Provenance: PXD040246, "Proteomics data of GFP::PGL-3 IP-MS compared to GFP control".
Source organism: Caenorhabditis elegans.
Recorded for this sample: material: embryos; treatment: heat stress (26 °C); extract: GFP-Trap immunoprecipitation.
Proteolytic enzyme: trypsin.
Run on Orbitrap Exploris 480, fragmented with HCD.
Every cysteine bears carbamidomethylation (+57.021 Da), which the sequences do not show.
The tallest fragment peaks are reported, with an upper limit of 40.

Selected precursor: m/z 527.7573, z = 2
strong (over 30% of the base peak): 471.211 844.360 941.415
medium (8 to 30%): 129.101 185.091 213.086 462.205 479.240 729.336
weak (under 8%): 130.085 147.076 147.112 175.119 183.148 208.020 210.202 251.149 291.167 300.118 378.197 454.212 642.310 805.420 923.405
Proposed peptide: IPDSYTSSGK [firm, 99%]
Modifications: none; Formula: C45H71N11O18; Calculated mass: 1053.4979 Da; Protein: Transthyretin-like family protein (ttr-6, O17345); Species: Caenorhabditis elegans; Observed mass: 1053.500 Da
Labelled peaks: 471.21 y9²⁺ | 844.36 y8 | 941.42 y9 | 729.34 y7 | 129.10 y1-H2O | 213.09 int(PD) | 462.21 y9-H2O²⁺ | 185.09 int(PD-CO) | 479.24 y5 | 183.15 a2 | 642.31 y6 | 378.20 y4 | 300.12 int(PDS) | 147.11 y1 | 291.17 y3 | 923.41 y9-H2O | 130.09 y1-NH3